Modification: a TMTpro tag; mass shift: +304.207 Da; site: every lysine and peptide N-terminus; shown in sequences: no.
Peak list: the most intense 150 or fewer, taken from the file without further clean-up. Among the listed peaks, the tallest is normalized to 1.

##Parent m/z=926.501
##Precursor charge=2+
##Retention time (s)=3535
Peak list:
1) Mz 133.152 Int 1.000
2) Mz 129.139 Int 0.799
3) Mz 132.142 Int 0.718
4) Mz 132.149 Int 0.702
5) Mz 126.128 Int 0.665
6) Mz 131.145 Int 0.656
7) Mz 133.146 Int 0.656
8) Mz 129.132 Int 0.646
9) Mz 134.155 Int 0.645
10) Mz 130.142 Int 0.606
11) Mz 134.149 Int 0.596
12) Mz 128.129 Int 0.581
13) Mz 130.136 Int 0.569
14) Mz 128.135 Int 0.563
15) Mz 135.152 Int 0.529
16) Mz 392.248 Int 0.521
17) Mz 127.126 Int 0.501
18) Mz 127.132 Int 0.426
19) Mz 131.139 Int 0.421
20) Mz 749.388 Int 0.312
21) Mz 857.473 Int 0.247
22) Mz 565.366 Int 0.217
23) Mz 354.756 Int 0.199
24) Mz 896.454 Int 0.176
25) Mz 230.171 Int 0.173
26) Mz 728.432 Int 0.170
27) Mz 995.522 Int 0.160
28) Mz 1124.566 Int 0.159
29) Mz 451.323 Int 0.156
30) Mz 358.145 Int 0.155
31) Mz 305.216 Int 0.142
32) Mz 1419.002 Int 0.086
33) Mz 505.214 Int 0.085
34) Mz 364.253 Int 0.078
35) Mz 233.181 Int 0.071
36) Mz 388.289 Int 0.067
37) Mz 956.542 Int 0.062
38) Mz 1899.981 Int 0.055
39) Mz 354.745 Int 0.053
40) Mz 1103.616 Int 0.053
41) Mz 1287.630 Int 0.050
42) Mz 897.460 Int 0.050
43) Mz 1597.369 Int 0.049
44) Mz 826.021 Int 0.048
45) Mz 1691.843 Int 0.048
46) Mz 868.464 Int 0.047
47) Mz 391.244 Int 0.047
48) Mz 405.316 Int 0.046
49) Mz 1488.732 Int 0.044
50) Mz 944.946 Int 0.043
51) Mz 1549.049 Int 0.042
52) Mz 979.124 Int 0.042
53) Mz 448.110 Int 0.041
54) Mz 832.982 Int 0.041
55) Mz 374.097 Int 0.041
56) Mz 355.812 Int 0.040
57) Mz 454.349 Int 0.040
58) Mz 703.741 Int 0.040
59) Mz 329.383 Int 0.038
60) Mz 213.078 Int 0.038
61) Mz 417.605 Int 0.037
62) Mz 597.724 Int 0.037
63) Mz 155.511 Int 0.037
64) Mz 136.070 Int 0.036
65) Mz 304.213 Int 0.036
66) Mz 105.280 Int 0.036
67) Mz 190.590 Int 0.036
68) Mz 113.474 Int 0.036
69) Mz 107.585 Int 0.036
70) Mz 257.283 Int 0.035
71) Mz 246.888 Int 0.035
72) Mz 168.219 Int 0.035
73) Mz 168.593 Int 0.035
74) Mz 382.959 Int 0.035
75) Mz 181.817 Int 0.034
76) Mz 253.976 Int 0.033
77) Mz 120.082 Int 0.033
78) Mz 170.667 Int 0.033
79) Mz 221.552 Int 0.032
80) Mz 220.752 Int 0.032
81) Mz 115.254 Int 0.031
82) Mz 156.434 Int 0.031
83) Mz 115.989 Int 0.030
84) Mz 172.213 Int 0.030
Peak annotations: y1 +K = 451.32 | y2 +N = 565.37 | y3 +Y = 728.43 | y4 +E = 857.47 | y5 +V = 956.54 | y6 +F = 1103.62 | b1 +S = 392.25 | b4 +PME = 749.39 | b5 +F = 896.45 | b6 +V = 995.52 | b7 +E = 1124.57 | b8 +Y = 1287.63 | a1 = 364.25 | a5 = 868.46 | PME internal = 358.15 | PMEF internal = 505.21 | imm(F) = 120.08 | whole tag = 305.22 | tag reporter = 126.13 | tag reporter = 127.13 | tag reporter = 127.13 | tag reporter = 128.13 | tag reporter = 128.14 | tag reporter = 129.13 | tag reporter = 129.14 | tag reporter = 130.14 | tag reporter = 130.14 | tag reporter = 131.14 | tag reporter = 131.15 | tag reporter = 132.14 | tag reporter = 132.15 | tag reporter = 133.15 | tag reporter = 133.15 | tag reporter = 134.15 | tag reporter = 134.16 | tag reporter = 135.15 | b5 M+1 = 897.46
Leading candidate: SPMEFVEYNK [99%]
Elemental formula: C72[13C]14H132N14[15N]4O24S | Monoisotopic mass: 1850.9734 Da | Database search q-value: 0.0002 | Measured neutral mass: 1850.987 Da | Order taken from the database: P2-E4

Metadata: The sample is from Mus musculus. The study examines how protein solubility (the insoluble proteome) changes in mouse white adipose tissue with aging. Soluble and insoluble tissue fractions were labeled with 18-plex TMT, pooled into one mix, and analyzed as a series of basic pH reverse phase fractions. Experimental condition: run type: fraction series; material: white adipose tissue; fraction: basic pH reverse phase fraction 34. For digestion, trypsin was used. For these measurements the instrument was Q Exactive HF and fragmentation was done by HCD.